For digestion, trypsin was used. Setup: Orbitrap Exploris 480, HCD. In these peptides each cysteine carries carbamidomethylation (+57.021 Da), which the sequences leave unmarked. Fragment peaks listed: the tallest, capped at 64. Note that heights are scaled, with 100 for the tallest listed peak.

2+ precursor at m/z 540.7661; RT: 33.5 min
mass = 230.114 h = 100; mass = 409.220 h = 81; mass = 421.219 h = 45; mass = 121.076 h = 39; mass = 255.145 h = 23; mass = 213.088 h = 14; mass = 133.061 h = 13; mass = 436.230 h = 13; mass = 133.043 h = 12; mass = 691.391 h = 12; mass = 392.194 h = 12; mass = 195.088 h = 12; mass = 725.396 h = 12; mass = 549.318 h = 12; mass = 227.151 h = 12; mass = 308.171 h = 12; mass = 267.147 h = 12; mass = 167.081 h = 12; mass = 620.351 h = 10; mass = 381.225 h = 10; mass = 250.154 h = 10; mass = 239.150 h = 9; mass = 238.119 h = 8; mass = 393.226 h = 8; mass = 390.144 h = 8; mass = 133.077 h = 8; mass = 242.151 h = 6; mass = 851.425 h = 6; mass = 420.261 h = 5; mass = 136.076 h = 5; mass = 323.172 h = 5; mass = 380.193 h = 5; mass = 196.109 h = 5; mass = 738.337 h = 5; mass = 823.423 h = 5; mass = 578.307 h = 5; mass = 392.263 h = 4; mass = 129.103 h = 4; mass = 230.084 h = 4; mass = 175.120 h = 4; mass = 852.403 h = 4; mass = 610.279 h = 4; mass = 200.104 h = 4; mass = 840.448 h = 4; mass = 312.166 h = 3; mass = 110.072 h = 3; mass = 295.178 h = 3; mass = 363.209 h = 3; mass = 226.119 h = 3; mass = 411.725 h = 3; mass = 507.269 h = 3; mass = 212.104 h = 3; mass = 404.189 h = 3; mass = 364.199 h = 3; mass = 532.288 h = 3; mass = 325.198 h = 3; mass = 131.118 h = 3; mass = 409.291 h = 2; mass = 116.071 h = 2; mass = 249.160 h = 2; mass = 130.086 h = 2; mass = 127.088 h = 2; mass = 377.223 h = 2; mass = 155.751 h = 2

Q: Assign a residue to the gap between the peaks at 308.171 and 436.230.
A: Taking the difference yields 128.059, in agreement with glutamine (Q), residue mass 128.059.

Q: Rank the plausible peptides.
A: GHLQIAACPN
ID confidence: almost certain, 99%
Close rivals: none close

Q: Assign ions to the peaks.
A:
- y1, 133.061
- y2, 230.114
- y3, 390.144
- b2, 195.088
- b3, 308.171
- b4, 436.230
- b5, 549.318
- b6, 620.351
- b7, 691.391
- b8, 851.425
- y2-H2O, 212.104
- y2-NH3, 213.088
- b5-NH3, 532.288
- a8, 823.423
- Imm-H, 110.072
- Imm-C(cam), 133.043

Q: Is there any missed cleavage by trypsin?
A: No missed cleavages.

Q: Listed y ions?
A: y1, y2 and y3.

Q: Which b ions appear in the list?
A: b2, b3, b4, b5, b6, b7 and b8.